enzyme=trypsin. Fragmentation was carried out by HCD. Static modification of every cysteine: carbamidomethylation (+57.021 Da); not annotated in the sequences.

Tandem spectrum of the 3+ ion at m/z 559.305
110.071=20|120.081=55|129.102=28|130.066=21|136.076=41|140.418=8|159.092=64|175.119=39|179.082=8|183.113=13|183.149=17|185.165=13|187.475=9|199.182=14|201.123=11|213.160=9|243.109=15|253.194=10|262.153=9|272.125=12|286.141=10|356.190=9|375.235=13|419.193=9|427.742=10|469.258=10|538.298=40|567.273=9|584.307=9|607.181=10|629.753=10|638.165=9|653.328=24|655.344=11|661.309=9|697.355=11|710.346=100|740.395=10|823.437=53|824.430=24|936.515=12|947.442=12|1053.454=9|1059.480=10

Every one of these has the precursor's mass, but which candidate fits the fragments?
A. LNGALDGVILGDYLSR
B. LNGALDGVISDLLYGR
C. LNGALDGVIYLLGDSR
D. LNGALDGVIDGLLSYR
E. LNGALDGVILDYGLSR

LNGALDGVILGDYLSR, candidate A. How many b and y ions does each candidate match? 11 for A, 6 for B, 7 for C, 7 for D and 9 for E.

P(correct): 0.99
Explained peaks: y1+ at 175.119; y2+ at 262.153; y3+ at 375.235; y4+ at 538.298; y5+ at 653.328; y6+ at 710.346; y7+ at 823.437; y8+ at 936.515; b4+ at 356.190; b6+ at 584.307; b8+ at 740.395; b6-NH3+ at 567.273; int. LS-H2O at 183.113; int. VI-CO at 185.165; int. LS at 201.123; int. VI at 213.160; int. NGA at 243.109; int. DGV at 272.125; int. LDG at 286.141; immonium Y at 136.076